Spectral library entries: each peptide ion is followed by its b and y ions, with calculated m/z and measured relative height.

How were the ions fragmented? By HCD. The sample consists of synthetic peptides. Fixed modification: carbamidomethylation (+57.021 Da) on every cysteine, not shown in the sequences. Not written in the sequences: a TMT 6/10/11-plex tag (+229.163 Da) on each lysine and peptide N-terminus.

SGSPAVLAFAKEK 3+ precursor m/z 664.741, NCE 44
317.202	21	b1
374.224	25	b2
376.276	33	y1
431.792	1	y3++
461.256	74	b3
467.310	3	y4++
505.318	23	y2
540.845	4	y5++
558.308	4	b4
576.363	8	y6++
629.346	100	b5
632.905	3	y7++
728.414	58	b6
744.453	1	b11++
766.484	3	y10++
808.974	1	b12++
841.498	23	b7
862.576	9	y3
912.535	17	b8
933.613	10	y4
1059.604	6	b9
1080.682	8	y5
1130.641	3	b10
1151.719	9	y6
1264.803	6	y7
1363.871	1	y8
1434.908	2	y9

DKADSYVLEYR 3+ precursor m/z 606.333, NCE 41
175.119	53	y1
338.182	100	y2
345.197	22	b1
351.731	6	b2++
387.250	4	b3++
444.763	88	b4++
467.225	6	y3
488.279	47	b5++
569.811	83	b6++
580.309	11	y4
619.345	52	b7++
675.887	13	b8++
679.377	8	y5
736.901	12	y10++
740.408	7	b9++
821.940	6	b10++
842.441	7	y6
888.519	5	b4
929.473	45	y7
975.551	5	b5
1044.500	6	y8
1115.537	7	y9
1138.615	6	b6
1237.683	3	b7

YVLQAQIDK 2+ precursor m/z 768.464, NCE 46
376.276	42	y1
393.234	100	b1
491.303	18	y2
492.302	54	b2
604.387	9	y3
605.386	26	b3
732.445	4	y4
733.445	19	b4
803.482	4	y5
804.482	6	b5
932.540	3	b6